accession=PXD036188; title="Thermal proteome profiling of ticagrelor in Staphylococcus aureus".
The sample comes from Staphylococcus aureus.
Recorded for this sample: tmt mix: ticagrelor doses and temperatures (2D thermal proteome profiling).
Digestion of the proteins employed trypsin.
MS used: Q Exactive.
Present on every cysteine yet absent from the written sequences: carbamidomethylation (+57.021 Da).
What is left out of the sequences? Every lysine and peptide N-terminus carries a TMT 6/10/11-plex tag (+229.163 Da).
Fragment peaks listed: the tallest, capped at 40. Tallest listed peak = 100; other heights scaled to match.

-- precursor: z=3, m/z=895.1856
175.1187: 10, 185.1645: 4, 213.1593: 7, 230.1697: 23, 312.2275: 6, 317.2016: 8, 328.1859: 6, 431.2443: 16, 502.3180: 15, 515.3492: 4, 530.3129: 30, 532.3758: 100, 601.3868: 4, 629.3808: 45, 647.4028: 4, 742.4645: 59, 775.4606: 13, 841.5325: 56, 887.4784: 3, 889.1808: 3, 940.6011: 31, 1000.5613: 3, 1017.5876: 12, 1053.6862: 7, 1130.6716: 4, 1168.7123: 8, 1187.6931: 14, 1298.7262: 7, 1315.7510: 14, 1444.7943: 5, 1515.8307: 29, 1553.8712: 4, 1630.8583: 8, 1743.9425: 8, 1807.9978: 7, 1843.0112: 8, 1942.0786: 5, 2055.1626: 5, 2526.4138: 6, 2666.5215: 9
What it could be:
  SNVVLVVIDAEQGIIEQDKR [0.99]
Modifications: only the fixed ones
Chemical formula: C112[13C]8H205N29[15N]2O37
Monoisotopic mass: 2682.5322 Da
Matched intensity: 96%
Bonds covered: 18 of 19
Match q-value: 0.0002
From protein: GTPase Der (der, P64059)
Residues: 258-277
Measured neutral mass: 2682.535 Da
Order not fixed by the main ion series: I15-E16
Fragment matches: 175.1187 y1+, 185.1645 internal-VL-CO, 213.1593 internal-VL, 230.1697 cleaved tag, 312.2275 internal-VVL, 317.2016 b1+, 328.1859 internal-VID, 431.2443 b2+, 502.3180 a3+, 515.3492 y2-NH3+, 530.3129 b3+, 532.3758 y2+, 601.3868 a4+, 629.3808 b4+, 647.4028 y3+, 742.4645 b5+, 775.4606 y4+, 841.5325 b6+, 887.4784 y5-NH3+, 889.1808 precursor-H2O+++, 940.6011 b7+, 1000.5613 y6-NH3+, 1017.5876 y6+, 1053.6862 b8+, 1130.6716 y7+, 1168.7123 b9+, 1187.6931 y8+, 1298.7262 y9-NH3+, 1315.7510 y9+, 1444.7943 y10+, 1515.8307 y11+, 1553.8712 b13+, 1630.8583 y12+, 1743.9425 y13+, 1843.0112 y14+, 1942.0786 y15+, 2055.1626 y16+